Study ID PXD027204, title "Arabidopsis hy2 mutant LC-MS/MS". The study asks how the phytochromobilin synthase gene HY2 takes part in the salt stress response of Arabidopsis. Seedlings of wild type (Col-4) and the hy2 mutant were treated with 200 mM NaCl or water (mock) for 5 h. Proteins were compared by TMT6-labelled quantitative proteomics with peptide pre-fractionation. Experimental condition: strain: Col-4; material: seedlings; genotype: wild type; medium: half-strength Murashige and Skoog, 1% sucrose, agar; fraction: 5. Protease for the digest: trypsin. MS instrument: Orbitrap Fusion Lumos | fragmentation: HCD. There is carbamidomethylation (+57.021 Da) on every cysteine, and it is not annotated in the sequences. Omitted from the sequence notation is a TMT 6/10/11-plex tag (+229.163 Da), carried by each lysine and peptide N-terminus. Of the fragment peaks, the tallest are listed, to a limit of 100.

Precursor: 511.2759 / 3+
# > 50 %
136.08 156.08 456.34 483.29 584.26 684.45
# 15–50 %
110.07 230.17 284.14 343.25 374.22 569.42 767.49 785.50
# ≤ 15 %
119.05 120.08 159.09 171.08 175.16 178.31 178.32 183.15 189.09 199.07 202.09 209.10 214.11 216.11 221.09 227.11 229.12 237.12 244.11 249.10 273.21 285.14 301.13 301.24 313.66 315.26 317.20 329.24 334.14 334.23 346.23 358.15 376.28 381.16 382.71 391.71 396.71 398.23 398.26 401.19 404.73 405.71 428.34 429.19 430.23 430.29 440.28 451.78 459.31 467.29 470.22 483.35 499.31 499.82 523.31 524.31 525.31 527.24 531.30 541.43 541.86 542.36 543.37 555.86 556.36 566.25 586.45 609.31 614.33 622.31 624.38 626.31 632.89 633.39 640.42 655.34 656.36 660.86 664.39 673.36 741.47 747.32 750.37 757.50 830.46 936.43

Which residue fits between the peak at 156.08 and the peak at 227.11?
Observed difference: 71.03. Matching residue: alanine (A). Residue mass: 71.04.

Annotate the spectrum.
156.08 y1 +H, 227.11 y2 +A, 284.14 y3 +G, 470.22 y4 +W, 527.24 y5 +G, 584.26 y6 +G, 747.32 y7 +Y, 343.25 b1 +I, 456.34 b2 +I, 569.42 b3 +I, 684.45 b4 +D, 785.50 b5 +T, 209.10 y2-H2O, 767.49 b5-H2O, 315.26 a1, 428.34 a2, 541.43 a3, 757.50 a5, 216.11 int. GW-CO, 221.09 int. YG, 229.12 int. ID, 244.11 int. GW, 301.13 int. GGW, 358.15 int. GGWG, 110.07 imm H, 136.08 imm Y, 159.09 imm W, 230.17 intact tag

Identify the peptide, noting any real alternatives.
  IIIDTYGGWGAH [99%]

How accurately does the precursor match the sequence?
The deviation from the calculated m/z of 511.2751 is +1.6 ppm.

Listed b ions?
b1, b2, b3, b4 and b5.